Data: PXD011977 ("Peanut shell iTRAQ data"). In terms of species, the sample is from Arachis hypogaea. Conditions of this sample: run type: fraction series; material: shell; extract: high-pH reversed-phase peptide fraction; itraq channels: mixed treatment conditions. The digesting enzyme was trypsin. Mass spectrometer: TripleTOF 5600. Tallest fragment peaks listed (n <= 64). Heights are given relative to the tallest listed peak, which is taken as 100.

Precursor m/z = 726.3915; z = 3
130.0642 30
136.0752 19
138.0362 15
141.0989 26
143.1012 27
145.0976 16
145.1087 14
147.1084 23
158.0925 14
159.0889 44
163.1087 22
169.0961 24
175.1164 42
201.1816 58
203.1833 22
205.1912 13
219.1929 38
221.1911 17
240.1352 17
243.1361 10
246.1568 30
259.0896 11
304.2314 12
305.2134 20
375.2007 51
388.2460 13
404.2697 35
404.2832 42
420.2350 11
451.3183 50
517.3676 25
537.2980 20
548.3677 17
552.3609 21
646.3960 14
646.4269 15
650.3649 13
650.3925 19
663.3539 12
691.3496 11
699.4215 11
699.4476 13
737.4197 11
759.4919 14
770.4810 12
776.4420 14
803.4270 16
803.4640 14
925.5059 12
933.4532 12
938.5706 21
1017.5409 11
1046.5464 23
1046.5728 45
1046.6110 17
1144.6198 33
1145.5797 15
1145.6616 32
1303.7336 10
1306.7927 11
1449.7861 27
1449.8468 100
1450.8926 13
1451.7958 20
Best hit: [+304.2054]-TMISTSWGAPAAFTK[+304.2054]
Probability: 99%
Mods: an iTRAQ 8-plex tag on the N-terminus and an iTRAQ 8-plex tag on K15
Elemental formula: C85[13C]14H157N23[15N]2O27S
Monoisotopic mass: 2176.1812 Da
Precursor error: -13.1 ppm
Explained intensity: 17%
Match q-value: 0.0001
Order taken from the database: T1-M2, T5-S6, W7-A9, P10-A11
Annotated peaks:
159.0889 imm W
305.2134 whole tag
451.3183 y1
537.2980 b2
552.3609 y2
650.3925 b3
699.4215 y3
737.4197 b4
770.4810 y4
925.5059 b6
938.5706 y6